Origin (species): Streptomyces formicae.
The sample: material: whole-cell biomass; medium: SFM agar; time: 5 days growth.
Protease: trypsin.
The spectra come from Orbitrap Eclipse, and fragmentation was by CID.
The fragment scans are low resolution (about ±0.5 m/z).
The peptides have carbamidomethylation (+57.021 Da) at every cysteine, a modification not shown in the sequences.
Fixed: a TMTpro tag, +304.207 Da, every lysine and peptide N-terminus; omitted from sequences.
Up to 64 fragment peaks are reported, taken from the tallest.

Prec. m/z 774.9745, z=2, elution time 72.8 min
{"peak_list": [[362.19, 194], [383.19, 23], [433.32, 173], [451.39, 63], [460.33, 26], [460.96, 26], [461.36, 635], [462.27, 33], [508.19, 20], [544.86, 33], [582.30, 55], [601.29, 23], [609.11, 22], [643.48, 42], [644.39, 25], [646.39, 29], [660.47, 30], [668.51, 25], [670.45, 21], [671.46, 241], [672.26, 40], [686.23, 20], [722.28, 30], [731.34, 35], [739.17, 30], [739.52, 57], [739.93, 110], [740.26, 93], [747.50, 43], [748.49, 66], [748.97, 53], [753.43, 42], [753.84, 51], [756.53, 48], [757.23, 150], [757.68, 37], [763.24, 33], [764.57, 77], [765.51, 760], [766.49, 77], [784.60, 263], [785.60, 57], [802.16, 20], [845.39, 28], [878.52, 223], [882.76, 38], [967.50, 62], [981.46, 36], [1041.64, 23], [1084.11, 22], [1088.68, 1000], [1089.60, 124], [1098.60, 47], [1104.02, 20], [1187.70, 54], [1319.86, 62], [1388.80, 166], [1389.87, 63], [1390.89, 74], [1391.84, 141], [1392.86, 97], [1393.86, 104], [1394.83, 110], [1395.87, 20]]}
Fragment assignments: 451.39 y1, 668.51 y3, 765.51 y4, 878.52 y5, 1088.68 y7, 544.86 y7^2, 1187.70 y8, 362.19 b1, 461.36 b2, 671.46 b4, 784.60 b5, 1041.64 b7, 1098.60 b8, 747.50 y4-18, 748.49 y4-17, 643.48 a4, 756.53 a5, 433.32 a2 or y1-18, 462.27 b2 M+1, 785.60 b5 M+1, 1089.60 y7 M+1
Possible identities:
  GVPILPCGK [99%]
Mods: only the fixed ones; Theoretical neutral mass: 1547.9355 Da; Bonds covered: 7 of 8; From protein: cAMP-binding proteins-catabolite gene activator and regulatory subunit of cAMP-dependent protein kinase (KY5_0683, A0A291Q1T7); Protein positions: 379-387; Species: Streptomyces formicae; Observed mass: 1547.934 Da